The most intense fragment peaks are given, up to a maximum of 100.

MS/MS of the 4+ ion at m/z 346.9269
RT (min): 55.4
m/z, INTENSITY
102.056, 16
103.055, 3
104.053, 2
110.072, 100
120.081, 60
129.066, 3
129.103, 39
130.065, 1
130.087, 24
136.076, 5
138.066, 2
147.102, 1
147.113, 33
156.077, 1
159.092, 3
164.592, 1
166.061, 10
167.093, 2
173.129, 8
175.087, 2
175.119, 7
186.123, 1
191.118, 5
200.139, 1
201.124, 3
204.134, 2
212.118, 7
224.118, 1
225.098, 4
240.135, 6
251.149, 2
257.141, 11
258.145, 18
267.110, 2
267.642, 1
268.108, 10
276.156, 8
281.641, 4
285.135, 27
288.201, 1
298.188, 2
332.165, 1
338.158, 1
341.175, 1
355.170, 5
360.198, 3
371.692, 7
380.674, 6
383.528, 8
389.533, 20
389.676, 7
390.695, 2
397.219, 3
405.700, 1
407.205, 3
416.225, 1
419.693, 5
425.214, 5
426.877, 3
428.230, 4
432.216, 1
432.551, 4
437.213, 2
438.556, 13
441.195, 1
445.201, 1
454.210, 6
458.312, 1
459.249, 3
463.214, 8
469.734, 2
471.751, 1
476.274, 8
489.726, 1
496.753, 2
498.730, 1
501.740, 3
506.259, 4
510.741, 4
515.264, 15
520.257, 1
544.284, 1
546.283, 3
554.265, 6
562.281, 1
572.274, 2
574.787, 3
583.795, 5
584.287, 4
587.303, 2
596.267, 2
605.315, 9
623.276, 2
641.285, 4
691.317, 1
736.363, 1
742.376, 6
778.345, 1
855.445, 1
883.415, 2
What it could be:
1. AFHSSLHESIQ(+0.98)K (99%)
Modifications: deamidation on Q11; Formula: C61H93N17O20; Monoisotopic mass: 1383.6783 Da; Intensity explained: 71%; From protein: Plasma membrane calcium-transporting ATPase 4 (ATP2B4, P23634); Location: 1145-1156; Precursor neutral mass: 1383.678 Da; Residues the ladder does not order: none
Matched peaks: 102.06 is imm(E); 110.07 is imm(H); 120.08 is imm(F); 129.10 is y1-H2O; 130.09 is y1-NH3; 147.11 is y1; 173.13 is internal SL-CO; 191.12 is a2; 201.12 is internal SL; 225.10 is internal HS; 251.15 is internal LH; 257.14 is internal FH-CO; 258.15 is y2-H2O; 267.11 is internal HE; 276.16 is y2; 285.14 is internal FH; 338.16 is b3-H2O; 371.69 is y6²⁺; 389.53 is y10³⁺; 390.70 is b7²⁺; 425.21 is internal HSSL; 428.23 is y7²⁺; 438.56 is y11³⁺; 459.25 is y4-NH3; 471.75 is y8²⁺; 476.27 is y4; 489.73 is b9-H2O²⁺; 498.73 is b9²⁺; 506.26 is y9-H2O²⁺; 515.26 is y9²⁺; 574.79 is y10-H2O²⁺; 583.80 is y10²⁺; 587.30 is y5-H2O; 605.32 is y5; 742.38 is y6

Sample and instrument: The sample derives from Homo sapiens. Sample details: material: cells; extract: HLA class I bound peptides (immunoprecipitation); fraction: SCX fraction 3. MS2 fragmentation method: HCD.